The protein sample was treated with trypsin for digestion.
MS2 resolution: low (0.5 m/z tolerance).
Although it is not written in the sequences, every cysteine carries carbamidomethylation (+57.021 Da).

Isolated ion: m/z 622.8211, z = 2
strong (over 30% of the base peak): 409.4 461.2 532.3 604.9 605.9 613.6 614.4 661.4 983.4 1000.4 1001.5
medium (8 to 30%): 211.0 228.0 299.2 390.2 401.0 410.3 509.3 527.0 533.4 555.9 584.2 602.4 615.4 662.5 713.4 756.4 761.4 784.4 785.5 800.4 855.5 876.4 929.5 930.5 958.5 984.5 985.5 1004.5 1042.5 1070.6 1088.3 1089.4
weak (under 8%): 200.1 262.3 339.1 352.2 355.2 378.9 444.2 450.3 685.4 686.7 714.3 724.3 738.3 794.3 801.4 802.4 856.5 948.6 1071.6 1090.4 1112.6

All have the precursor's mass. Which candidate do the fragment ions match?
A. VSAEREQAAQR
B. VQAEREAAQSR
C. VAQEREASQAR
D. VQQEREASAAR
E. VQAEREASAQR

Candidate B. b and y ions that find a matching peak: 4 for A, 15 for B, 9 for C, 3 for D and 11 for E.

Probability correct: 0.99
Assigned peaks:
* 262.3 = y2 +SR
* 390.2 = y3 +Q
* 461.2 = y4 +A
* 532.3 = y5 +A
* 661.4 = y6 +E
* 409.4 = y7^2+ +R
* 509.3 = y9^2+ +AE
* 228.0 = b2 +VQ
* 299.2 = b3 +A
* 584.2 = b5 +ER
* 713.4 = b6 +E
* 784.4 = b7 +A
* 855.5 = b8 +A
* 983.4 = b9 +Q
* 1070.6 = b10 +S
* 444.2 = y4-17
* 800.4 = y7-17
* 929.5 = y8-17
* 211.0 = b2-17
* 200.1 = a2
* 685.4 = a6
* 1042.5 = a10
* 613.6 = p-18^2+
* 533.4 = y5 iso1
* 662.5 = y6 iso1
* 714.3 = b6 iso1
* 785.5 = b7 iso1
* 801.4 = y7-17 iso1
* 856.5 = b8 iso1
* 930.5 = y8-17 iso1
* 984.5 = b9 iso1
* 1071.6 = b10 iso1